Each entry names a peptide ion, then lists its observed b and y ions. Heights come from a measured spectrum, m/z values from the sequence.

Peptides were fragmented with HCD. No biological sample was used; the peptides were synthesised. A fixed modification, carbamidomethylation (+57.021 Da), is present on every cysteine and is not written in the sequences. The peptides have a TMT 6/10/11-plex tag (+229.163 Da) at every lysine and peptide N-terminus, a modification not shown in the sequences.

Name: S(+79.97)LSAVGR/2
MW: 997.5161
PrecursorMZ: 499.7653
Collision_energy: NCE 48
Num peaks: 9
175.119 100 y1
232.140 26 y2
331.209 16 y3
397.169 10 b1
402.246 18 y4
489.278 29 y5
597.285 2 b3
602.362 15 y6
668.322 2 b4

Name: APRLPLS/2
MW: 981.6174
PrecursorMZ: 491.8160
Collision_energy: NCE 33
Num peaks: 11
106.050 2 y1
219.134 7 y2
301.207 75 b1
316.187 61 y3
334.226 50 b4++
382.753 27 b5++
429.271 14 y4
439.295 100 b6++
554.361 14 b3
667.445 7 b4
682.425 80 y6

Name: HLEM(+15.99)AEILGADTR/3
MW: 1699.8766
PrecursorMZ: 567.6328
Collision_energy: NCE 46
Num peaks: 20
175.119 18 y1
184.118 4 b1++
240.660 5 b2++
276.167 100 y2
305.182 42 b3++
367.229 75 b1
378.699 56 b4++
391.194 2 y3
414.218 6 b5++
462.231 2 y4
480.313 28 b2
519.252 20 y5
609.356 40 b3
632.336 17 y6
745.420 9 y7
756.391 6 b4
827.428 3 b5
874.463 2 y8
945.500 2 y9
956.471 4 b6

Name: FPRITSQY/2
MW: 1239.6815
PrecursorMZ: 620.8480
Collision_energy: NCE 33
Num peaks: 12
182.081 20 y1
310.140 11 y2
372.242 7 b4++
377.239 73 b1
397.172 6 y3
422.766 12 b5++
466.282 22 b6++
530.311 100 b7++
630.393 3 b3
864.457 74 y7
931.556 4 b6
1059.615 6 b7